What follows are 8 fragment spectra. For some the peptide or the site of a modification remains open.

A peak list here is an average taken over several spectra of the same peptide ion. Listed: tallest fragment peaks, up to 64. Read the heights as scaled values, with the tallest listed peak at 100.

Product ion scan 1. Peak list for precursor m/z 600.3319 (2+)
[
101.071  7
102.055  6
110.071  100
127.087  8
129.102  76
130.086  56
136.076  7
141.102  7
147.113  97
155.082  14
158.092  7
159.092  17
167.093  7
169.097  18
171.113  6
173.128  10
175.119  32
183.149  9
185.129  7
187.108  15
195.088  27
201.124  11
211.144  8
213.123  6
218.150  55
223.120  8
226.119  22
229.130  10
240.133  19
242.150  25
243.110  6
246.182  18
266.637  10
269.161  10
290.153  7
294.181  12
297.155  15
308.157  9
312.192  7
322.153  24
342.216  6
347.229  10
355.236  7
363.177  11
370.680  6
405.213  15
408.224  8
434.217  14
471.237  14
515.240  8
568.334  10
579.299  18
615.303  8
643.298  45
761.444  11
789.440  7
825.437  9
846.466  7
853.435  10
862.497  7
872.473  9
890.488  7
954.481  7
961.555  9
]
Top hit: M[Oxidation]RPNQPLTVK (secure, 99%)
Monoisotopic mass: 1198.6492 Da
Bonds covered: 6 of 9
Protein match: Alpha-2-macroglobulin (yfhM, P76578)
Location: 869-878
Residues whose order the peaks leave open: M1-N4
Marked peaks:
[
101.071  7 "imm Q"
102.055  6 "?"
110.071  100 "?"
127.087  8 "?"
129.102  76 "y1-H2O"
130.086  56 "y1-NH3"
136.076  7 "?"
141.102  7 "?"
147.113  97 "y1"
155.082  14 "?"
158.092  7 "?"
159.092  17 "?"
167.093  7 "?"
169.097  18 "?"
171.113  6 "?"
173.128  10 "?"
175.119  32 "?"
183.149  9 "?"
185.129  7 "?"
187.108  15 "?"
195.088  27 "?"
201.124  11 "?"
211.144  8 "?"
213.123  6 "?"
218.150  55 "?"
223.120  8 "?"
226.119  22 "?"
229.130  10 "?"
240.133  19 "?"
242.150  25 "?"
243.110  6 "?"
246.182  18 "y2"
266.637  10 "?"
269.161  10 "?"
290.153  7 "?"
294.181  12 "int PLT-H2O"
297.155  15 "?"
308.157  9 "?"
312.192  7 "int PLT"
322.153  24 "b5++"
342.216  6 "?"
347.229  10 "y3"
355.236  7 "?"
363.177  11 "?"
370.680  6 "b6++"
405.213  15 "?"
408.224  8 "?"
434.217  14 "?"
471.237  14 "?"
515.240  8 "b4"
568.334  10 "precursor-CH4SO++"
579.299  18 "b5-CH4SO"
615.303  8 "a5"
643.298  45 "b5"
761.444  11 "?"
789.440  7 "b7-CH4SO"
825.437  9 "a7"
846.466  7 "?"
853.435  10 "b7"
862.497  7 "?"
872.473  9 "?"
890.488  7 "b8-CH4SO"
954.481  7 "b8"
961.555  9 "?"
]

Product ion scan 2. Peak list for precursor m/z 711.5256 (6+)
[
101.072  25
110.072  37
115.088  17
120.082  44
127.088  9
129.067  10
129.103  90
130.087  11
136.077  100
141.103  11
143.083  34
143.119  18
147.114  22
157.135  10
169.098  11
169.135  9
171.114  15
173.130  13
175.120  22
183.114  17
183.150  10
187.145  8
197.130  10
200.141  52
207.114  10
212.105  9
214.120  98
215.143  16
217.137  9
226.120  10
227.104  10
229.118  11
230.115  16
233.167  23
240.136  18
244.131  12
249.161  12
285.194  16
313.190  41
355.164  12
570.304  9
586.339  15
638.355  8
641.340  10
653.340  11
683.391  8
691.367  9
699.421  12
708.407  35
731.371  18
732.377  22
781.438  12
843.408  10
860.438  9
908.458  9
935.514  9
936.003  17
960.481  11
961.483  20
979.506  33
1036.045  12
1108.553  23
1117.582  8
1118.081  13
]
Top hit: NLAQQKPN[Deamidated]DPEQVYAYGLYLSGHDQDRAALAHINSLPR (uncertain, 60%) or N[Deamidated]LAQQKPNDPEQVYAYGLYLSGHDQDRAALAHINSLPR (outside chance, 30%)
Too few site-determining ions to place the modification firmly.
Marked peaks (first sequence):
[
101.072  25 "imm Q"
110.072  37 "imm H"
115.088  17 "?"
120.082  44 "?"
127.088  9 "?"
129.067  10 "?"
129.103  90 "?"
130.087  11 "?"
136.077  100 "imm Y"
141.103  11 "?"
143.083  34 "?"
143.119  18 "?"
147.114  22 "?"
157.135  10 "?"
169.098  11 "?"
169.135  9 "?"
171.114  15 "?"
173.130  13 "?"
175.120  22 "y1"
183.114  17 "?"
183.150  10 "?"
187.145  8 "?"
197.130  10 "?"
200.141  52 "a2"
207.114  10 "?"
212.105  9 "?"
214.120  98 "?"
215.143  16 "?"
217.137  9 "?"
226.120  10 "?"
227.104  10 "?"
229.118  11 "?"
230.115  16 "?"
233.167  23 "?"
240.136  18 "?"
244.131  12 "?"
249.161  12 "?"
285.194  16 "?"
313.190  41 "int LAQ"
355.164  12 "int PEQ"
570.304  9 "?"
586.339  15 "y5"
638.355  8 "?"
641.340  10 "?"
653.340  11 "y18+++"
683.391  8 "b6"
691.367  9 "?"
699.421  12 "y6"
708.407  35 "y13-H2O++"
731.371  18 "?"
732.377  22 "b13++"
781.438  12 "y14++"
843.408  10 "?"
860.438  9 "?"
908.458  9 "?"
935.514  9 "?"
936.003  17 "y17++"
960.481  11 "?"
961.483  20 "?"
979.506  33 "y18++"
1036.045  12 "y19++"
1108.553  23 "?"
1117.582  8 "y20++"
1118.081  13 "y20++ M+1"
]

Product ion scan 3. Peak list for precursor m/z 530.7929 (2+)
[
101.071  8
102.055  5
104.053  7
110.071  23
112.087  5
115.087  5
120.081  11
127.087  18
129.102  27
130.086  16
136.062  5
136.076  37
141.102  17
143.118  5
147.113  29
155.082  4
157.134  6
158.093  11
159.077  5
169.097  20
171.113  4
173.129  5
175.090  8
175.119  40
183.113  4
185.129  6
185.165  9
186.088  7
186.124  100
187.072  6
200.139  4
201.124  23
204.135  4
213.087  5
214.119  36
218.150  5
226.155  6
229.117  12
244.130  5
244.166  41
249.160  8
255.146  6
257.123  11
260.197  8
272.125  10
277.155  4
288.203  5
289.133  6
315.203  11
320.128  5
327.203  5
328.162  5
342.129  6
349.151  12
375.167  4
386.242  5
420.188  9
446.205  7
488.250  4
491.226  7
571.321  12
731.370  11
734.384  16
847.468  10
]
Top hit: NVIYGQAAPK (secure, 99%)
Monoisotopic mass: 1059.5713 Da
Bonds covered: 7 of 9
Protein match: Chain length determinant protein (wzzB, P76372)
Location: 78-87
Residues whose order the peaks leave open: N1-V2, G5-Q6
Marked peaks:
[
101.071  8 "imm Q"
102.055  5 "?"
104.053  7 "?"
110.071  23 "?"
112.087  5 "?"
115.087  5 "?"
120.081  11 "?"
127.087  18 "?"
129.102  27 "y1-H2O"
130.086  16 "y1-NH3"
136.062  5 "?"
136.076  37 "imm Y"
141.102  17 "int AP-CO"
143.118  5 "?"
147.113  29 "y1"
155.082  4 "?"
157.134  6 "?"
158.093  11 "int GQ-CO"
159.077  5 "?"
169.097  20 "int AP"
171.113  4 "?"
173.129  5 "?"
175.090  8 "?"
175.119  40 "?"
183.113  4 "?"
185.129  6 "?"
185.165  9 "?"
186.088  7 "int GQ"
186.124  100 "a2"
187.072  6 "?"
200.139  4 "?"
201.124  23 "?"
204.135  4 "?"
213.087  5 "?"
214.119  36 "b2"
218.150  5 "?"
226.155  6 "y2-H2O"
229.117  12 "?"
244.130  5 "?"
244.166  41 "y2"
249.160  8 "int IY-CO"
255.146  6 "?"
257.123  11 "int GQA"
260.197  8 "?"
272.125  10 "?"
277.155  4 "int IY"
288.203  5 "?"
289.133  6 "?"
315.203  11 "y3"
320.128  5 "?"
327.203  5 "b3"
328.162  5 "int GQAA"
342.129  6 "?"
349.151  12 "int YGQ"
375.167  4 "?"
386.242  5 "y4"
420.188  9 "int YGQA"
446.205  7 "?"
488.250  4 "?"
491.226  7 "?"
571.321  12 "y6"
731.370  11 "?"
734.384  16 "y7"
847.468  10 "y8"
]

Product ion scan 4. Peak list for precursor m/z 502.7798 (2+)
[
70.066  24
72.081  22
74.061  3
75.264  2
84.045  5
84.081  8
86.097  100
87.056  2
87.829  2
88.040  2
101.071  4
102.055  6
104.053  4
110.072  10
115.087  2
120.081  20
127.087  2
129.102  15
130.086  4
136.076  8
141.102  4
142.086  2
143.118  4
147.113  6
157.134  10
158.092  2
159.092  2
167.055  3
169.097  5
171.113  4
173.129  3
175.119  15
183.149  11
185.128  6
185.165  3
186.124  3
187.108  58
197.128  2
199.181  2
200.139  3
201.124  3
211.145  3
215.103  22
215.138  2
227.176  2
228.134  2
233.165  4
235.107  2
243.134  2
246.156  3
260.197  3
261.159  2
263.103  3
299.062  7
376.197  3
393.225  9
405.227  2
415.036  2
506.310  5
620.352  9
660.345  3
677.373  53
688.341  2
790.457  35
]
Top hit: N[Deamidated]VIGNIFAR (secure, 99%)
Monoisotopic mass: 1003.5451 Da
Bonds covered: 7 of 8
Protein match: Nucleoside diphosphate kinase (ndk, P0A763)
Location: 18-26
Residues whose order the peaks leave open: N1-V2
Marked peaks:
[
70.066  24 "?"
72.081  22 "imm V"
74.061  3 "?"
75.264  2 "?"
84.045  5 "?"
84.081  8 "?"
86.097  100 "imm L/I"
87.056  2 "imm N"
87.829  2 "?"
88.040  2 "a1"
101.071  4 "?"
102.055  6 "?"
104.053  4 "?"
110.072  10 "?"
115.087  2 "?"
120.081  20 "imm F"
127.087  2 "?"
129.102  15 "?"
130.086  4 "?"
136.076  8 "?"
141.102  4 "?"
142.086  2 "?"
143.118  4 "int IG-CO"
147.113  6 "?"
157.134  10 "?"
158.092  2 "y1-NH3"
159.092  2 "?"
167.055  3 "?"
169.097  5 "?"
171.113  4 "int IG"
173.129  3 "?"
175.119  15 "y1"
183.149  11 "?"
185.128  6 "?"
185.165  3 "?"
186.124  3 "?"
187.108  58 "a2"
197.128  2 "?"
199.181  2 "?"
200.139  3 "int NI-CO"
201.124  3 "?"
211.145  3 "?"
215.103  22 "b2"
215.138  2 "?"
227.176  2 "?"
228.134  2 "int NI"
233.165  4 "int IF-CO"
235.107  2 "?"
243.134  2 "?"
246.156  3 "y2"
260.197  3 "?"
261.159  2 "int IF"
263.103  3 "?"
299.062  7 "?"
376.197  3 "y3-NH3"
393.225  9 "y3"
405.227  2 "?"
415.036  2 "?"
506.310  5 "y4"
620.352  9 "y5"
660.345  3 "y6-NH3"
677.373  53 "y6"
688.341  2 "?"
790.457  35 "y7"
]

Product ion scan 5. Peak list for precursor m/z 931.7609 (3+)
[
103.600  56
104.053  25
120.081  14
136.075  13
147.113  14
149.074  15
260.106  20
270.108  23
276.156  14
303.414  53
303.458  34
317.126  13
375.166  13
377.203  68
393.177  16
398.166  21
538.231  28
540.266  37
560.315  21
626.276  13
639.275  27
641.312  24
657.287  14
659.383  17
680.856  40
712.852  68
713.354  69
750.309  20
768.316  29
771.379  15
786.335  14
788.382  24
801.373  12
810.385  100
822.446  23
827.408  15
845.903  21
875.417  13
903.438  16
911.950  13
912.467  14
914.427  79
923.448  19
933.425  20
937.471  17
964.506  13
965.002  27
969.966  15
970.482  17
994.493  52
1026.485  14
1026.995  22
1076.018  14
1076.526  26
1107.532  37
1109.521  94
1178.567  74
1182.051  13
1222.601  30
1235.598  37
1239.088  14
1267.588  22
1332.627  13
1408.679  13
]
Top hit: MQGNFYN[Deamidated]DAVIDPYM[Oxidation]LERAEIMR (uncertain, 50%) or MQGN[Deamidated]FYNDAVIDPYMLERAEIM[Oxidation]R (outside chance, 25%) or MQGN[Deamidated]FYNDAVIDPYM[Oxidation]LERAEIMR (outside chance, 10%)
Too few site-determining ions to place the modification firmly.
Marked peaks (first sequence):
[
103.600  56 "?"
104.053  25 "imm M"
120.081  14 "imm F"
136.075  13 "imm Y"
147.113  14 "?"
149.074  15 "?"
260.106  20 "b2"
270.108  23 "?"
276.156  14 "?"
303.414  53 "?"
303.458  34 "?"
317.126  13 "b3"
375.166  13 "?"
377.203  68 "?"
393.177  16 "?"
398.166  21 "?"
538.231  28 "?"
540.266  37 "?"
560.315  21 "?"
626.276  13 "?"
639.275  27 "?"
641.312  24 "?"
657.287  14 "?"
659.383  17 "?"
680.856  40 "y11-CH4SO++"
712.852  68 "y11++"
713.354  69 "y11++ M+1"
750.309  20 "?"
768.316  29 "?"
771.379  15 "?"
786.335  14 "?"
788.382  24 "?"
801.373  12 "?"
810.385  100 "?"
822.446  23 "?"
827.408  15 "?"
845.903  21 "?"
875.417  13 "?"
903.438  16 "y15-NH3++"
911.950  13 "y15++"
912.467  14 "y15++ M+1"
914.427  79 "?"
923.448  19 "?"
933.425  20 "?"
937.471  17 "?"
964.506  13 "?"
965.002  27 "?"
969.966  15 "?"
970.482  17 "?"
994.493  52 "?"
1026.485  14 "?"
1026.995  22 "y17++"
1076.018  14 "?"
1076.526  26 "?"
1107.532  37 "?"
1109.521  94 "?"
1178.567  74 "?"
1182.051  13 "y19++"
1222.601  30 "?"
1235.598  37 "y21-CH4SO++"
1239.088  14 "y20++"
1267.588  22 "y21++"
1332.627  13 "?"
1408.679  13 "?"
]

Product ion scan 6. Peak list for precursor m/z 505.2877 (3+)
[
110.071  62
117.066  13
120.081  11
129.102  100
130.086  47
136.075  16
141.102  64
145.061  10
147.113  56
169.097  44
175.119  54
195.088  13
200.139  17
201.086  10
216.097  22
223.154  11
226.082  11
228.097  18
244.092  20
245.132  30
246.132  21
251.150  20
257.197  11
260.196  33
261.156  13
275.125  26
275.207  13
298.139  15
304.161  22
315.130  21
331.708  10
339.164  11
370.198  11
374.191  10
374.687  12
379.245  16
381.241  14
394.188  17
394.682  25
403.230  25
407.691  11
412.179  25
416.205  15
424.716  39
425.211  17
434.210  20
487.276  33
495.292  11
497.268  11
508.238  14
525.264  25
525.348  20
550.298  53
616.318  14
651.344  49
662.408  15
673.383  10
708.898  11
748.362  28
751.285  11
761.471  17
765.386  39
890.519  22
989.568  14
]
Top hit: PAENIVEVHHLKK (secure, 99%)
Monoisotopic mass: 1512.8413 Da
Bonds covered: 11 of 12
Protein match: Uncharacterized ABC transporter ATP-binding protein YbbA (ybbA, P0A9T8)
Location: 2-14
Residues whose order the peaks leave open: H10-L11
Marked peaks:
[
110.071  62 "imm H"
117.066  13 "?"
120.081  11 "?"
129.102  100 "y1-H2O"
130.086  47 "y1-NH3"
136.075  16 "?"
141.102  64 "a2"
145.061  10 "?"
147.113  56 "y1"
169.097  44 "b2"
175.119  54 "?"
195.088  13 "?"
200.139  17 "?"
201.086  10 "?"
216.097  22 "?"
223.154  11 "?"
226.082  11 "?"
228.097  18 "?"
244.092  20 "?"
245.132  30 "?"
246.132  21 "?"
251.150  20 "?"
257.197  11 "y2-H2O"
260.196  33 "?"
261.156  13 "?"
275.125  26 "?"
275.207  13 "y2"
298.139  15 "b3"
304.161  22 "?"
315.130  21 "int AEN"
331.708  10 "y5++"
339.164  11 "?"
370.198  11 "?"
374.191  10 "int VHH"
374.687  12 "?"
379.245  16 "int HLK"
381.241  14 "y6++"
394.188  17 "?"
394.682  25 "?"
403.230  25 "?"
407.691  11 "?"
412.179  25 "b4"
416.205  15 "?"
424.716  39 "?"
425.211  17 "?"
434.210  20 "?"
487.276  33 "int VHHL"
495.292  11 "y8++"
497.268  11 "a5"
508.238  14 "b5-NH3"
525.264  25 "b5"
525.348  20 "y4"
550.298  53 "?"
616.318  14 "?"
651.344  49 "?"
662.408  15 "y5"
673.383  10 "y11++"
708.898  11 "y12++"
748.362  28 "?"
751.285  11 "?"
761.471  17 "y6"
765.386  39 "?"
890.519  22 "y7"
989.568  14 "?"
]

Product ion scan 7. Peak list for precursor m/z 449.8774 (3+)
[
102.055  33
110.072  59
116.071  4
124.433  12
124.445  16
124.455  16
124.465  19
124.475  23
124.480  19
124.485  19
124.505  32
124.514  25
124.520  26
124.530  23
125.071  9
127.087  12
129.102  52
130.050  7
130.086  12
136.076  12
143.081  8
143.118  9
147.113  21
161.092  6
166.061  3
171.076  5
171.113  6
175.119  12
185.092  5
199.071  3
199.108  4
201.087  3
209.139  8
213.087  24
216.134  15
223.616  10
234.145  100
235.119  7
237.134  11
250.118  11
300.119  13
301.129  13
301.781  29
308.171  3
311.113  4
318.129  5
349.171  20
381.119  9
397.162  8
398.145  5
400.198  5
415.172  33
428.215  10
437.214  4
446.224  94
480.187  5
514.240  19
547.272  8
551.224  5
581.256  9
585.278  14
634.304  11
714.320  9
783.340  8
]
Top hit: NYHVAESTPDSK (secure, 99%)
Monoisotopic mass: 1346.6103 Da
Bonds covered: 9 of 11
Protein match: Ribosomal RNA large subunit methyltransferase K/L (rlmL, P75864)
Location: 376-387
Residues whose order the peaks leave open: N1-H3
Marked peaks:
[
102.055  33 "imm E"
110.072  59 "imm H"
116.071  4 "?"
124.433  12 "?"
124.445  16 "?"
124.455  16 "?"
124.465  19 "?"
124.475  23 "?"
124.480  19 "?"
124.485  19 "?"
124.505  32 "?"
124.514  25 "?"
124.520  26 "?"
124.530  23 "?"
125.071  9 "?"
127.087  12 "?"
129.102  52 "y1-H2O"
130.050  7 "?"
130.086  12 "y1-NH3"
136.076  12 "imm Y"
143.081  8 "?"
143.118  9 "int VA-CO"
147.113  21 "y1"
161.092  6 "?"
166.061  3 "?"
171.076  5 "?"
171.113  6 "int VA"
175.119  12 "?"
185.092  5 "int PD-CO"
199.071  3 "?"
199.108  4 "int TP"
201.087  3 "int AE"
209.139  8 "int HV-CO"
213.087  24 "int PD"
216.134  15 "y2-H2O"
223.616  10 "y4++"
234.145  100 "y2"
235.119  7 "?"
237.134  11 "int HV"
250.118  11 "a2"
300.119  13 "int PDS"
301.129  13 "int YH"
301.781  29 "?"
308.171  3 "int HVA"
311.113  4 "?"
318.129  5 "int EST"
349.171  20 "y3"
381.119  9 "?"
397.162  8 "b3-H2O"
398.145  5 "b3-NH3"
400.198  5 "int YHV"
415.172  33 "b3"
428.215  10 "y4-H2O"
437.214  4 "int HVAE"
446.224  94 "y4"
480.187  5 "?"
514.240  19 "b4"
547.272  8 "y5"
551.224  5 "?"
581.256  9 "?"
585.278  14 "b5"
634.304  11 "y6"
714.320  9 "b6"
783.340  8 "b7-H2O"
]

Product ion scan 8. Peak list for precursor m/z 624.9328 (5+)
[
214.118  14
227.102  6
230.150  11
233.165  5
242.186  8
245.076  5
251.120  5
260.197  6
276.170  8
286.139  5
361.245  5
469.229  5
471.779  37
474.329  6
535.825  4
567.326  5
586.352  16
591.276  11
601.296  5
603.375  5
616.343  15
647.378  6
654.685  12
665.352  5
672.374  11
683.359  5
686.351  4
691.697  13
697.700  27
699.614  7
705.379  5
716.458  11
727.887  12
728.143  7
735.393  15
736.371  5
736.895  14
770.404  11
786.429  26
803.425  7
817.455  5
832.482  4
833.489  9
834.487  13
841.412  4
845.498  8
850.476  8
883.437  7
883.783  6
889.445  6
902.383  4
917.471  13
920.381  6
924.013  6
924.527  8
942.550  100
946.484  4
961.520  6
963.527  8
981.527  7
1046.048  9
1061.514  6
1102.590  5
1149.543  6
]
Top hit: NVLKEEGFIEDFKVEGDTKPELELTLK (secure, 99%)
Monoisotopic mass: 3119.6278 Da
Bonds covered: 20 of 26
Protein match: Small ribosomal subunit protein uS8 (rpsH, P0A7W7)
Location: 38-64
Residues whose order the peaks leave open: N1-V2, L3-E6, G16-D17, L26-K27
Marked peaks:
[
214.118  14 "b2"
227.102  6 "int PE"
230.150  11 "int TK"
233.165  5 "?"
242.186  8 "y2-H2O"
245.076  5 "int ED"
251.120  5 "?"
260.197  6 "y2"
276.170  8 "int FK"
286.139  5 "int VEG"
361.245  5 "y3"
469.229  5 "int PELE"
471.779  37 "y8++"
474.329  6 "y4"
535.825  4 "y9++"
567.326  5 "y15+++"
586.352  16 "y10++"
591.276  11 "?"
601.296  5 "?"
603.375  5 "y5"
616.343  15 "y16+++"
647.378  6 "?"
654.685  12 "y17+++"
665.352  5 "?"
672.374  11 "y12++"
683.359  5 "int PELELT"
686.351  4 "?"
691.697  13 "?"
697.700  27 "y18+++"
699.614  7 "?"
705.379  5 "?"
716.458  11 "y6"
727.887  12 "y13-H2O++"
728.143  7 "?"
735.393  15 "y19+++"
736.371  5 "?"
736.895  14 "y13++"
770.404  11 "b7"
786.429  26 "y14++"
803.425  7 "y21+++"
817.455  5 "?"
832.482  4 "?"
833.489  9 "?"
834.487  13 "?"
841.412  4 "?"
845.498  8 "y7"
850.476  8 "y15++"
883.437  7 "?"
883.783  6 "?"
889.445  6 "b15++"
902.383  4 "?"
917.471  13 "b8"
920.381  6 "?"
924.013  6 "y16++"
924.527  8 "y16++ M+1"
942.550  100 "y8"
946.484  4 "?"
961.520  6 "?"
963.527  8 "?"
981.527  7 "y17++"
1046.048  9 "y18++"
1061.514  6 "?"
1102.590  5 "y19++"
1149.543  6 "?"
]

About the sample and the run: Species sampled: Escherichia coli. Fragmentation type: HCD.